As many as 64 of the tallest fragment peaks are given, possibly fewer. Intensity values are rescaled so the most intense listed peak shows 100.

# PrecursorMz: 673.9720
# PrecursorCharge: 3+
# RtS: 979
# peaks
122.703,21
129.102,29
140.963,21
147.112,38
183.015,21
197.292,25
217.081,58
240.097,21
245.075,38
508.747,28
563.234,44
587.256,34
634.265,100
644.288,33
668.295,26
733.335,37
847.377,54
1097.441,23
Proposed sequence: DEEKKEGEVENVADDADK, probability 90%
PTMs: none; Error: +1.3 ppm; Explained intensity: 75%; Backbone bonds with an ion: 6 of 17; Precursor neutral mass: 2018.894 Da; Residues the ladder does not order: D1-E2, E3-E10, D14-D17
Explained peaks:
ion	m/z
y1-H2O	129.10
y1	147.11
a2	217.08
b2	245.08
y5	563.23
b10(2+)	587.26
y6	634.27
b11(2+)	644.29
prec-NH3(3+)	668.30
y7	733.34
y8	847.38

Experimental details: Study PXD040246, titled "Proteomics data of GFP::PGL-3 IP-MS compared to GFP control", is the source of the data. In terms of species, the sample is from Caenorhabditis elegans. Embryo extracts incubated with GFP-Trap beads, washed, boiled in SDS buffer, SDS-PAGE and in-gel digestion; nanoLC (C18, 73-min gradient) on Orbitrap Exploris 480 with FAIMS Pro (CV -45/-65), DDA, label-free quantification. Sample conditions: material: embryos; treatment: heat stress (26 °C); extract: GFP-Trap immunoprecipitation. The sample was digested using trypsin. How were the spectra acquired? On Orbitrap Exploris 480, using HCD.